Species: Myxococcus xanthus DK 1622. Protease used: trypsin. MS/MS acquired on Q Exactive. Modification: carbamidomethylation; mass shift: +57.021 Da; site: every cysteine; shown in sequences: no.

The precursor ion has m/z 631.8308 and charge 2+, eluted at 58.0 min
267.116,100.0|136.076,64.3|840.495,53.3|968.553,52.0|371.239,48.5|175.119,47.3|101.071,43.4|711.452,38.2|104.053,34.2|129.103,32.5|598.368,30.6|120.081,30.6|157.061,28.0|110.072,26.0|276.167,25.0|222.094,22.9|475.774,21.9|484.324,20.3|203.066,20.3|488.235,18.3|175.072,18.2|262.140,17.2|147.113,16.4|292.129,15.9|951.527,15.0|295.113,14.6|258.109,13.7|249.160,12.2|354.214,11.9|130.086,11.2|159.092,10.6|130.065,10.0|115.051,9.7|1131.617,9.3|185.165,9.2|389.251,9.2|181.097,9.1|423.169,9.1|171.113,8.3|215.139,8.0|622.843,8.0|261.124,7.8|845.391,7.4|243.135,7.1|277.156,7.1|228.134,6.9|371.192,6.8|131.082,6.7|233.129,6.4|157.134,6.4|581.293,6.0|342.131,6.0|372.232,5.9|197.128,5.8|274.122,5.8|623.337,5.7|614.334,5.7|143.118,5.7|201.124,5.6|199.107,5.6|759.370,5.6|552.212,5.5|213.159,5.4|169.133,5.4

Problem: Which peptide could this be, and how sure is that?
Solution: MYQELNLPVR
Reliability: 99%
Could also be: none in contention

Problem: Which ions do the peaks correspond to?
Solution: {"175.12": "y(1)", "371.24": "y(3)", "484.32": "y(4)", "598.37": "y(5)", "711.45": "y(6)", "840.50": "y(7)", "968.55": "y(8)", "1131.62": "y(9)", "295.11": "b(2)", "423.17": "b(3)", "552.21": "b(4)", "354.21": "y(3)-NH3", "951.53": "y(8)-NH3", "475.77": "y(8)-H2O++", "267.12": "a(2)", "169.13": "PV-CO internal", "197.13": "PV internal", "215.14": "EL-CO internal", "228.13": "LN internal", "243.14": "EL internal", "258.11": "QE internal", "292.13": "YQ internal", "371.19": "QEL internal", "101.07": "imm Q", "104.05": "imm M", "136.08": "imm Y"}